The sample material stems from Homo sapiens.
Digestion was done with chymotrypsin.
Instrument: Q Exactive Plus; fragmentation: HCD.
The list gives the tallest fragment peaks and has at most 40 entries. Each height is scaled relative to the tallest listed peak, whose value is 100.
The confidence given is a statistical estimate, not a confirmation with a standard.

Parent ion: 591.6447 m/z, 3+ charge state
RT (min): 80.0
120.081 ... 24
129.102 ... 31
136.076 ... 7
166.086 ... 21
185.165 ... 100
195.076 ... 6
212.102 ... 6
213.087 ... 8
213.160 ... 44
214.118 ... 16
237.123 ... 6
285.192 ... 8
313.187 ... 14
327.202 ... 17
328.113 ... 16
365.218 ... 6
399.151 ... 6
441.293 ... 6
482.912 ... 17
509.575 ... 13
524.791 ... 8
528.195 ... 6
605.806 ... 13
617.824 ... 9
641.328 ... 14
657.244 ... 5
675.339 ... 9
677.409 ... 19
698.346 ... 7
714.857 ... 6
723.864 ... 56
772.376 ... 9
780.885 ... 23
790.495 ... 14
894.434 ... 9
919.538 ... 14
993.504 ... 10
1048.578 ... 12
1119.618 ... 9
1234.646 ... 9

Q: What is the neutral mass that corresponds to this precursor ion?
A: (m/z − 1.00728) × 3 = 1771.912 Da.

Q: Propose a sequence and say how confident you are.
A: LVNPDDAEELGRVKAF (confidence 99%)

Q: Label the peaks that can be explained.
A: 166.09 [y1] | 237.12 [y2] | 365.22 [y3] | 677.41 [y6] | 790.50 [y7] | 919.54 [y8] | 1048.58 [y9] | 524.79 [y9++] | 1119.62 [y10] | 1234.65 [y11] | 617.82 [y11++] | 675.34 [y12++] | 723.86 [y13++] | 482.91 [y13+++] | 780.89 [y14++] | 213.16 [b2] | 327.20 [b3] | 714.86 [y13-H2O++] | 772.38 [y14-NH3++] | 185.17 [a2] | 212.10 [internal NP] | 213.09 [internal PD] | 214.12 [internal VN] | 328.11 [internal PDD] | 399.15 [internal PDDA] | 441.29 [internal GRVK] | 528.20 [internal PDDAE] | 120.08 [immonium F]